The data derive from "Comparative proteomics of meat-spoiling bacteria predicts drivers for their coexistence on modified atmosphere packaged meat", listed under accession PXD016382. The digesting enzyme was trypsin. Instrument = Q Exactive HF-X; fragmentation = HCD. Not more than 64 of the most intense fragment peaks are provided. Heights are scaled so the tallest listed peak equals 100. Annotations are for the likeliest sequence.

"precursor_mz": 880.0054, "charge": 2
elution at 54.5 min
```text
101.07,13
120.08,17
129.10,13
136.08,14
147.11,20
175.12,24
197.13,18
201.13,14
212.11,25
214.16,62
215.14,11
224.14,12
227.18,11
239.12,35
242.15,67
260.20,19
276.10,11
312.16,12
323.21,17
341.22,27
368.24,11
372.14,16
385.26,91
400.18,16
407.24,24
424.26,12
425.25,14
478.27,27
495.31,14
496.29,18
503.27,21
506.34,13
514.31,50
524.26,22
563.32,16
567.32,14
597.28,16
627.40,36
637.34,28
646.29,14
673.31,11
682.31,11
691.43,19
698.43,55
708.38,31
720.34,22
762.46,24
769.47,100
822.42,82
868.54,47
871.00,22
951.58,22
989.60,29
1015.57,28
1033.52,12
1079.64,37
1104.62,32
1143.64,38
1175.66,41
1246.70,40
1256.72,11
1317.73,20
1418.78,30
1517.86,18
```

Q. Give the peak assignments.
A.
y1 147.11
y2 260.20
y4 506.34
y6 691.43
y7 762.46
y10 989.60
y11 1104.62
y12 1175.66
y13 1246.70
y14 1317.73
y15 1418.78
y16 1517.86
b2 242.15
b3 341.22
y1-H2O 129.10
b2-H2O 224.14
b3-H2O 323.21
b4-H2O 424.26
b4-NH3 425.25
b5-NH3 496.29
b6-NH3 567.32
a1 101.07
a2 214.16
p-H2O^2 871.00
imm F 120.08

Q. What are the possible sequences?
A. QIVTAAADGGIAGQFVLK - 99%

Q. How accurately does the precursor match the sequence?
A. Compared with the calculated m/z (879.9911), the error amounts to +16.3 ppm.

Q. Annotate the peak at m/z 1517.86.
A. m/z 1517.86 = y16; the last 16 residues (VTAAADGGIAGQFVLK), charge 1+.

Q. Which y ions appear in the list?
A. y1, y2, y4, y6, y7, y10, y11, y12, y13, y14, y15 and y16.

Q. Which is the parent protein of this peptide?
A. Thioredoxin reductase (trxB, A0A1D2LGG2, Brochothrix thermosphacta), residues 287 to 304.